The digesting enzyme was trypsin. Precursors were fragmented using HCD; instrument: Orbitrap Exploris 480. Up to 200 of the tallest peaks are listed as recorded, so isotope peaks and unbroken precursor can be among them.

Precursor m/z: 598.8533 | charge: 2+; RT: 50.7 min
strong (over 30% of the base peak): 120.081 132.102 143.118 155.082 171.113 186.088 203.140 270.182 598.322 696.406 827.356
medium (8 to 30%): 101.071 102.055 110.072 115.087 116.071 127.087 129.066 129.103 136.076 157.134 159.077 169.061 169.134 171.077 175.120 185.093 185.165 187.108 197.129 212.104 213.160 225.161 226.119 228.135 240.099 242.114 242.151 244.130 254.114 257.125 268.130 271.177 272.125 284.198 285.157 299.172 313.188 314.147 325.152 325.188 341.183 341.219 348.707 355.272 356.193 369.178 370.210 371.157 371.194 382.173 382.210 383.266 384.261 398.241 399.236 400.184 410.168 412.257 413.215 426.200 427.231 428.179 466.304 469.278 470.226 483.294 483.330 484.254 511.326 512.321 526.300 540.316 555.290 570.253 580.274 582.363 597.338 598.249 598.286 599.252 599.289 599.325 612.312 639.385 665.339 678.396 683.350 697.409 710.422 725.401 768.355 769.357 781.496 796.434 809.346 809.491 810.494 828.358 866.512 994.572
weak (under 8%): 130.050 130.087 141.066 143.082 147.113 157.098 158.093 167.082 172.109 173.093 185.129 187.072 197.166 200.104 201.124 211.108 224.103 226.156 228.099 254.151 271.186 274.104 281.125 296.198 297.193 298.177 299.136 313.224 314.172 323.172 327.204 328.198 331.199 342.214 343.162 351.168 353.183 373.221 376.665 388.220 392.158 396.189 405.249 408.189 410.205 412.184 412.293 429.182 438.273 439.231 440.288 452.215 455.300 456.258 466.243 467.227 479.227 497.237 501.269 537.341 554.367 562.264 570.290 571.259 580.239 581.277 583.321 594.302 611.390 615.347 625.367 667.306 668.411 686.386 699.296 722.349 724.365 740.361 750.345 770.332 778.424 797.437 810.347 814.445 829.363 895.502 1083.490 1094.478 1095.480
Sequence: VAVLGAAGGIGQAL
Reliability: 99%
Mods: none
Precursor mass error: -0.4 ppm
Cleavage: one end was not made by the enzyme
Ion assignments: b2 171.113, y2 203.140, b3 270.182, y1 132.102, b9 696.406, internal-AGG 186.088, a2 143.118, b10 809.491, internal-GQA 257.125, internal-IGQ 299.172, immonium Q 101.071, internal-GGI 228.135, y3-H2O 313.188, b6 511.326, y4-H2O 370.210, b8 639.385, b7 582.363, internal-AVLG 341.219, y4-NH3 371.194, b9 isotope 697.409, b4 383.266, b11 866.512, internal-GIGQ 356.193, internal-LGA 242.151, b10 isotope 810.494, internal-GGIG 285.157, a4 355.272, b9-H2O 678.396, b12 994.572, a6 483.330, a10 781.496, internal-AVL 284.198, y4 388.220, b5 440.288, a9 668.411, a8 611.390, internal-GAA 200.104, y3 331.199, a5 412.293, b3 isotope 271.186, y7 615.347, y3-NH3 314.172, y2-H2O 185.129, y8 686.386, y10 814.445, a7 554.367